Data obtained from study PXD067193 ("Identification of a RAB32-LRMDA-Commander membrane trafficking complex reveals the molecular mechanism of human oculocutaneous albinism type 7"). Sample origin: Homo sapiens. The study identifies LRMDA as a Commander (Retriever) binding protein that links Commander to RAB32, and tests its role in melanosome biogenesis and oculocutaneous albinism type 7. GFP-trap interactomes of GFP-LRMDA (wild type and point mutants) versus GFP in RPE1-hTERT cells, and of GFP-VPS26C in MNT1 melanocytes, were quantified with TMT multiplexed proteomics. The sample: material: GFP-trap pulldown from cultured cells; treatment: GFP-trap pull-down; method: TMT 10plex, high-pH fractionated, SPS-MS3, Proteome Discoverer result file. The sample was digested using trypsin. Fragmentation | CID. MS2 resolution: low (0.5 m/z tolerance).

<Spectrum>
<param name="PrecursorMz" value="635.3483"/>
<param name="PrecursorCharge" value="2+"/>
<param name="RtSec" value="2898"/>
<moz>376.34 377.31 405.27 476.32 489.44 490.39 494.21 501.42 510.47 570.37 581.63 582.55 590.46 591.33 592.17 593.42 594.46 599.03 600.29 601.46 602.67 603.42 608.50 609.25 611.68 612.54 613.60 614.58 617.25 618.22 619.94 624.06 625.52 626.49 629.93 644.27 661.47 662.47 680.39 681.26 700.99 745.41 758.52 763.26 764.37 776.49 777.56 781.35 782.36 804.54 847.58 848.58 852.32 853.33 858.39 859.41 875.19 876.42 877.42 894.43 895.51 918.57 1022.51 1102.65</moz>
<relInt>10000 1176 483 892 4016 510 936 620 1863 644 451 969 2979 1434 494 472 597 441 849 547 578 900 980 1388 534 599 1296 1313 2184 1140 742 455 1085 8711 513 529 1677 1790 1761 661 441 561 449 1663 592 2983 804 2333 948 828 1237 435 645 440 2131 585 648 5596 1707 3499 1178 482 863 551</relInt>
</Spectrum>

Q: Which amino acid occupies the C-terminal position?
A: Residue: lysine (K).

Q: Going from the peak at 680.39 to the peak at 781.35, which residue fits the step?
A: With a residue mass of 101.05, threonine (T) matches the gap of 100.96.

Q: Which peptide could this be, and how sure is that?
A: SYTAADATLK[TMT6plex]
Confidence: 99%
Runners-up: -

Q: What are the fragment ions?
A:
376.34 y(1)
626.49 precursor-H2O²⁺
876.42 b(9)-H2O
489.44 y(2)
894.43 b(9)
776.49 y(5)
590.46 y(3)
781.35 b(8)
510.47 y(8)²⁺
680.39 b(7)
877.42 b(9)-H2O iso1
661.47 y(4)
763.26 b(8)-H2O
591.33 y(3) iso1
609.25 b(6)
847.58 y(6)
895.51 b(9) iso1
377.31 y(1) iso1
782.36 b(8) iso1
494.21 b(5)
476.32 b(5)-H2O
777.56 y(5) iso1
681.26 b(7) iso1
764.37 b(8)-H2O iso1
490.39 y(2) iso1
405.27 b(4)-H2O
918.57 y(7)
758.52 y(5)-H2O
848.58 y(6) iso1